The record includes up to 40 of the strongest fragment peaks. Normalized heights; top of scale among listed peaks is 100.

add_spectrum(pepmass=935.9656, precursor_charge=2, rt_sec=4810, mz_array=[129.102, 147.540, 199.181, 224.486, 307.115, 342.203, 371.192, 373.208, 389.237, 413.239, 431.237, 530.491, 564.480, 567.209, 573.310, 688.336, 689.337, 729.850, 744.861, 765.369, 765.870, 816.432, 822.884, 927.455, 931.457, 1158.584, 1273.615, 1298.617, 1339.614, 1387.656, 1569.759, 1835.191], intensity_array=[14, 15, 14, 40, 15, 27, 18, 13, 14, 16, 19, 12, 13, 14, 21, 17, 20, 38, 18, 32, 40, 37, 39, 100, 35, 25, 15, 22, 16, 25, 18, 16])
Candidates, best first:
1. LLDAANDNIDKDAAQQR, 99%
Modified residues: none | Precursor mass error: -0.8 ppm | Explained intensity: 69% | Bond coverage: 11 of 16 | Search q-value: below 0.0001 | Measured neutral mass: 1869.917 Da | Residues whose order the peaks leave open: N8-I9, Q15-R17
Peak identities: 199.18 a2 | 342.20 b3 | 371.19 internal LDAA | 413.24 b4 | 431.24 y3 | 573.31 y5 | 688.34 y6 | 729.85 y13++ | 765.37 y14++ | 765.87 y14++ iso1 | 816.43 y7 | 822.88 y15++ | 927.46 parent-NH3++ | 931.46 y8 | 1158.58 y10 | 1273.62 y11 | 1298.62 b12 | 1387.66 y12

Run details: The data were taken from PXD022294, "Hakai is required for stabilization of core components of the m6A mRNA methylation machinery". The origin of the sample is Drosophila melanogaster. Peptides were generated by digestion with trypsin. Acquisition details: instrument Q Exactive Plus, fragmentation HCD.